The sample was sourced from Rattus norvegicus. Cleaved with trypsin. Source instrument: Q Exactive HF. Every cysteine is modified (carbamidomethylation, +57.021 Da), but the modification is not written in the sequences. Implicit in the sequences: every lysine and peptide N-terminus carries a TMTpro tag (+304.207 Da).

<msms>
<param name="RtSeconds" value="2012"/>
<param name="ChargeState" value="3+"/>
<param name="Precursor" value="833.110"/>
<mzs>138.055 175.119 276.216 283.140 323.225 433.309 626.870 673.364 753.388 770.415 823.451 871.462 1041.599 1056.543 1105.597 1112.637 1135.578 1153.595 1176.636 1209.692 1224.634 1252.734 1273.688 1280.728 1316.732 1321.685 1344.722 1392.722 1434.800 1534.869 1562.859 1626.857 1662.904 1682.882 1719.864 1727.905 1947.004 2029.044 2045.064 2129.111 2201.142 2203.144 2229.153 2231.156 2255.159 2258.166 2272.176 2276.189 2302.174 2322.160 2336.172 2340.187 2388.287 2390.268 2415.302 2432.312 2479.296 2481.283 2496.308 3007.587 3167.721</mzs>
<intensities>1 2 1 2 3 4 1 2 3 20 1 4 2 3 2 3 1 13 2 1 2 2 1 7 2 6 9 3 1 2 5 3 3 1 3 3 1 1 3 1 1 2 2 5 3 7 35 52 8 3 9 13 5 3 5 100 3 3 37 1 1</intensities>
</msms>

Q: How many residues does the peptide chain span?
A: 22 residues in total.

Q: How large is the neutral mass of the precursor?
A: 2496.308 Da [(m/z − 1.00728) × 3].

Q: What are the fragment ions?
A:
| m/z | ion |
|---|---|
| 770.415 | y8 |
| 1153.595 | y12 |
| 1344.722 | b10 |
| 1280.728 | b10-CH4SO |
| 1321.685 | y14 |
| 1562.859 | b13-CH4SO |
| 871.462 | y9 |
| 1727.905 | b14 |
| 1719.864 | y18 |
| 1392.722 | y15 |
| 1056.543 | y11 |
| 1112.637 | b8-CH4SO |
| 1626.857 | b13 |
| 753.388 | y8-NH3 |
| 175.119 | y1 |
| 1041.599 | b7-CH4SO |
| 1176.636 | b8 |
| 1316.732 | a10 |
| 1105.597 | b7 |
| 673.364 | y7 |
| 1224.634 | y13 |
| 1947.004 | y20 |
| 2029.044 | y21-NH3 |
| 1209.692 | b9-CH4SO |
| 1434.800 | b12-CH4SO |
| 1273.688 | b9 |
| 1135.578 | y12-H2O |

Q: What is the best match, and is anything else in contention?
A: M[Oxidation]VARPTEAPAPGQTPPAATASR, 99%